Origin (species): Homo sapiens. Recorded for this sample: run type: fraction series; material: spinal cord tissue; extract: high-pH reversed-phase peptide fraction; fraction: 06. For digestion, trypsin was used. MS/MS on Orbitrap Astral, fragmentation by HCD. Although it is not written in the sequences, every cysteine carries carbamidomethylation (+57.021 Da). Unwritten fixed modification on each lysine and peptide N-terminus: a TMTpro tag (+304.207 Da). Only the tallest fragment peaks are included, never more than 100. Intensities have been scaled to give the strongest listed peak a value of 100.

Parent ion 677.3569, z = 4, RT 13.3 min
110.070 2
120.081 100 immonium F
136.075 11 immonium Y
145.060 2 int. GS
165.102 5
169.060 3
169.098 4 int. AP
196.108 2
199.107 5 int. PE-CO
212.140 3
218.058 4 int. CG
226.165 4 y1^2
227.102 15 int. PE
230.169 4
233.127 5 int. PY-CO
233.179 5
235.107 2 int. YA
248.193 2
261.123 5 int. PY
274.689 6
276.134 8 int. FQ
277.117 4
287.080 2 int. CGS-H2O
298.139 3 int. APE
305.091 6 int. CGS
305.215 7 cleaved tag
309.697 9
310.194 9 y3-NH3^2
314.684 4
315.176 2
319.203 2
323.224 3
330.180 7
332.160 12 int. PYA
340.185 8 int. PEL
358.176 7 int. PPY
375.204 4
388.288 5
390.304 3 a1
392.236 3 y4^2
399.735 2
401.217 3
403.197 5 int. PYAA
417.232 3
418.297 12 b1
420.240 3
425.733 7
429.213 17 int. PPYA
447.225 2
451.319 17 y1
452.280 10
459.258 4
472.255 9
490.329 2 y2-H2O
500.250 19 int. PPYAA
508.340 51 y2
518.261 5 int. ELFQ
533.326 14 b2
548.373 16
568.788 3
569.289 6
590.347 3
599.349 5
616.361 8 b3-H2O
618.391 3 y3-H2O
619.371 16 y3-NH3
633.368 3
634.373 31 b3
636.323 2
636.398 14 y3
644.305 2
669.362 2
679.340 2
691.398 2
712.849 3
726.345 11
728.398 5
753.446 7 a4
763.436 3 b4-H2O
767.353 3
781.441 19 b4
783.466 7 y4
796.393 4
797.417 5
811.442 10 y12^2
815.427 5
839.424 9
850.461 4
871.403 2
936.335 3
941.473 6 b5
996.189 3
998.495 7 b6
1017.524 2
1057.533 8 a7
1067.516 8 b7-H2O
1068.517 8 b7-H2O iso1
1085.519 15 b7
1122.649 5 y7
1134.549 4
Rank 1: LDTFCGSPPYAAPELFQGK
Conf.: 0.99
Mods: only the fixed ones | Chemical formula: C112[13C]14H190N24[15N]4O35S | Mass error: -1.3 ppm | Share of listed intensity explained: 70% | Backbone bonds with an ion: 12 of 18 | Observed mass: 2705.398 Da | Order taken from the database: P8-A12, P13-L15